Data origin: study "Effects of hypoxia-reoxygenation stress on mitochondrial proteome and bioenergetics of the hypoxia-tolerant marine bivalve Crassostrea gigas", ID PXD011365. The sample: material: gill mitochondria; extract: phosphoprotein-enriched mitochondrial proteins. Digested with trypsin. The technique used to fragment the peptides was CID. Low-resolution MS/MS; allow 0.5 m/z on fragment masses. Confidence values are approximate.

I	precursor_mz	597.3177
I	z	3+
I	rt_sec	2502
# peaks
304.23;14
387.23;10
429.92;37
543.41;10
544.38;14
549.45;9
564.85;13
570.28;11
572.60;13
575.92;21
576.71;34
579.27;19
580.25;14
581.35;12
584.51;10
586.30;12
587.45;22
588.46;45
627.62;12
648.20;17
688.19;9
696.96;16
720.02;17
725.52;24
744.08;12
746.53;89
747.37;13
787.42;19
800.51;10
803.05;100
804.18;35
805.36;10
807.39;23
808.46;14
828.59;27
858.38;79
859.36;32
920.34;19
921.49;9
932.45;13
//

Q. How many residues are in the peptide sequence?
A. 14 residues.

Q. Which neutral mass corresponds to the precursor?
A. Subtract 1.00728 from the m/z and multiply the result by 3: 1788.931 Da.

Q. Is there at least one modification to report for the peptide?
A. Yes, report carbamidomethylation on the N-terminus.

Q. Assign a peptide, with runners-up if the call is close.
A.
1. (+57.02)-KLVENYKPLTNEER [strong, 90%]

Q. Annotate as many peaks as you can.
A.
ion	m/z
y13²⁺	803.05
y12²⁺	746.53
y7	858.38
y7²⁺	429.92
y7+i	859.36
b6-NH3	787.42
y5	648.20
y11²⁺	696.96
y2	304.23
b7	932.45
b12²⁺	744.08